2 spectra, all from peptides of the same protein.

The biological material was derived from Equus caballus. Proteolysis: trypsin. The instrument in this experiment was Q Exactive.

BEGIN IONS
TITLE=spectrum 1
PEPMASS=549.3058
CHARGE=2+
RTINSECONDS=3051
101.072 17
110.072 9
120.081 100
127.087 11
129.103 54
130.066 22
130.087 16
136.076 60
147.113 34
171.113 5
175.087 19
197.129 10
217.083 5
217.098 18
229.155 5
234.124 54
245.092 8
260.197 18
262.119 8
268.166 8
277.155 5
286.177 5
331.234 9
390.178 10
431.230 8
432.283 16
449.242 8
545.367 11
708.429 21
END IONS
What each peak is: 147.113 = y1; 260.197 = y2; 331.234 = y3; 432.283 = y4; 545.367 = y5; 708.429 = y6; 262.119 = b2; 390.178 = b3; 129.103 = y1-H2O; 130.087 = y1-NH3; 245.092 = b2-NH3; 234.124 = a2; 268.166 = internal-ITA-H2O; 277.155 = internal-YI; 286.177 = internal-ITA; 449.242 = internal-YITA; 101.072 = Imm-Q; 120.081 = Imm-F; 136.076 = Imm-Y
Peptide: NFQYITALK - confident, 99%

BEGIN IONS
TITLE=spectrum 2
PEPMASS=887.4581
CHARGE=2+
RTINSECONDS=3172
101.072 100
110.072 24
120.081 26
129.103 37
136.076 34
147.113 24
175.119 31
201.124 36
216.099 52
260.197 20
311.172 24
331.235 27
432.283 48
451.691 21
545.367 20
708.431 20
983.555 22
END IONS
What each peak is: 147.113 = y1; 260.197 = y2; 331.235 = y3; 432.283 = y4; 545.367 = y5; 708.431 = y6; 983.555 = y8; 201.124 = b2; 129.103 = y1-H2O; 311.172 = b3-H2O; 216.099 = internal-SQ; 101.072 = Imm-Q; 120.081 = Imm-F; 136.076 = Imm-Y
Peptide: ISQSSSSNFQYITALK - confident, 99%

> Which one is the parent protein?
Fibrinogen beta chain (FGB, F6PH38).

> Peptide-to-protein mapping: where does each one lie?
ISQSSSSNFQYITALK (141-156), NFQYITALK (148-156).

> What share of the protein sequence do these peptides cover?
3% (16 of 495 residues).